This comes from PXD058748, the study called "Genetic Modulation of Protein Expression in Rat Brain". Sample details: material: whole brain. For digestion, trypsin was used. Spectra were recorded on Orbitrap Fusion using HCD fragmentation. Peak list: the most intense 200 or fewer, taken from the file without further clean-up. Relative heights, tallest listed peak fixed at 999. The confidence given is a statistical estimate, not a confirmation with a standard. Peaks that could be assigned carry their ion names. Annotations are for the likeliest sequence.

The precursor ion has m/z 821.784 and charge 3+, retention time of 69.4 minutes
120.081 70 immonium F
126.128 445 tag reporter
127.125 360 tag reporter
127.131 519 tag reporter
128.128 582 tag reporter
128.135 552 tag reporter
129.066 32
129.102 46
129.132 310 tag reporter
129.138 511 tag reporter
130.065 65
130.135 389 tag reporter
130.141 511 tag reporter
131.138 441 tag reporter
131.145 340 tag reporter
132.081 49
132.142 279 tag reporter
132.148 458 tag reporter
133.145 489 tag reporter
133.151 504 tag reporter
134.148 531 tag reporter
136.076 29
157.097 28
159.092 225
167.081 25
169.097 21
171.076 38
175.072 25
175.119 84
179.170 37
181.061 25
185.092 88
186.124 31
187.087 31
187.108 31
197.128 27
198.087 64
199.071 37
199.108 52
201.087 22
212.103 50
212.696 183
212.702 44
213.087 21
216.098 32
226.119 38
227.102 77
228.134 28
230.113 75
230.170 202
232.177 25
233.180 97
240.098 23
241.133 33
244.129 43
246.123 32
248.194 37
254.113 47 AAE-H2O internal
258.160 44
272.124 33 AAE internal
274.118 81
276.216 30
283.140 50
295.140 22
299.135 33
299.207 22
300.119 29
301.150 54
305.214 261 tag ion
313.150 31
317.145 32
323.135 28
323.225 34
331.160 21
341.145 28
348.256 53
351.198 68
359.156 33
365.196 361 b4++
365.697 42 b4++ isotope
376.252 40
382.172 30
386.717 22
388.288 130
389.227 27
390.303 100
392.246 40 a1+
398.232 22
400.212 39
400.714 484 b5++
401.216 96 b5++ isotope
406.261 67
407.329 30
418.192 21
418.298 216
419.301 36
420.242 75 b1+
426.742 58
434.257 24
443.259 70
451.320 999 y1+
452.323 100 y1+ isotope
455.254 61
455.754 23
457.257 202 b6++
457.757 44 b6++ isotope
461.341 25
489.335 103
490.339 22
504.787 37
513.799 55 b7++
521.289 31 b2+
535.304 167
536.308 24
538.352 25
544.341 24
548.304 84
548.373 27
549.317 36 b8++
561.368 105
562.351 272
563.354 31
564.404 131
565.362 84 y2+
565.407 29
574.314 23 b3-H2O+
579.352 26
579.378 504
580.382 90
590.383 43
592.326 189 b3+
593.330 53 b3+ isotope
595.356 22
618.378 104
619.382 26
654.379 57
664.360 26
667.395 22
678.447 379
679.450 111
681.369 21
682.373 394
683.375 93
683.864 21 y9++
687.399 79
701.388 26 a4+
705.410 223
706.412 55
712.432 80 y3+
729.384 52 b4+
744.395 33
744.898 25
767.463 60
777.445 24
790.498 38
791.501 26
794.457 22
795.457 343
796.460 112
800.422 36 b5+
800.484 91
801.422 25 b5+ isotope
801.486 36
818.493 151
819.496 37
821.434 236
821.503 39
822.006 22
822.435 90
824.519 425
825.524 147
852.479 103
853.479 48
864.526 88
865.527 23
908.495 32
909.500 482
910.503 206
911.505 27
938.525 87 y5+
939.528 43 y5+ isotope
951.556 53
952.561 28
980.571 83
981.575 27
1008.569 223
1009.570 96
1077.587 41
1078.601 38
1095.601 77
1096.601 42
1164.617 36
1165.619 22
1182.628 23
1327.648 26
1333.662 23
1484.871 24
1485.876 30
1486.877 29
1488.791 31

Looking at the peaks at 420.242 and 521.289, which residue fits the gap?
Observed difference: 101.047. Matching residue: threonine (T). Residue mass: 101.048.

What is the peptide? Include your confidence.
- [TMTpro]-DTAHAIIAAELDPEFNK[TMTpro] (confidence 0.99)

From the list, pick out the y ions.
y1, y2, y3, y5 and y9.

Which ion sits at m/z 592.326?
The ion observed at m/z 592.326 is b3+. It represents the first 3 residues (DTA), charge 1+.